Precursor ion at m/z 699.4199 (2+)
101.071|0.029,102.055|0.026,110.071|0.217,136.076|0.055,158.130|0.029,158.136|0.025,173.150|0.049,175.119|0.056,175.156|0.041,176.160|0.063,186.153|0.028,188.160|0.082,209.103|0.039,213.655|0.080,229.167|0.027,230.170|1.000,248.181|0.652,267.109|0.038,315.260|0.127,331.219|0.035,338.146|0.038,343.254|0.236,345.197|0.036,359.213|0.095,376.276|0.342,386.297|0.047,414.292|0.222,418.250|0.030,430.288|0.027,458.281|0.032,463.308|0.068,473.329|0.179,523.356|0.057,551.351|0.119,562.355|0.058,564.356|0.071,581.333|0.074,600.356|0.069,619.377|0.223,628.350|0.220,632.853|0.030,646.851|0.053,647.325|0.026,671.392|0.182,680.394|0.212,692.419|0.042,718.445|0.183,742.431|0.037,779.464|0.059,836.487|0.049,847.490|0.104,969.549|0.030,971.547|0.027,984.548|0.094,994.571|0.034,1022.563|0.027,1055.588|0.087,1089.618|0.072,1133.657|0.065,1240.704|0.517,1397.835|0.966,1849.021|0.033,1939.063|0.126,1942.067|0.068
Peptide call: (+229.16)-LAHEVGWK(+229.16) 0.99
Monoisotopic mass: 1396.8233 Da; Precursor mass error: +1.4 ppm; Share of listed intensity explained: 56%; Bonds covered: 7 of 7; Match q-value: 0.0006; Observed mass: 1396.825 Da; Stretches of unproven order: none
Labelled peaks:
230.170	whole tag
1397.835	precursor
376.276	y1
343.254	b1
619.377	y3
414.292	b2
110.071	H immonium
680.394	b4
718.445	y4
315.260	a1
551.351	b3
847.490	y5
984.548	y6
1055.588	y7
779.464	b5
562.355	y2
523.356	a3
836.487	b6
386.297	a2
338.146	int(AHE)
994.571	a7
1022.563	b7
102.055	E immonium

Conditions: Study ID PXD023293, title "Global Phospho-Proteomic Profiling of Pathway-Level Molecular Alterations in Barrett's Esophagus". In terms of species, the sample is from Homo sapiens. The sample: material: esophageal biopsy; multiplexed: Barrett's esophagus, paired adjacent normal and non-Barrett's control biopsies. Digestion was done with trypsin. Measured on Q Exactive HF-X. The software merged each recognised isotope cluster into one peak at charge 1.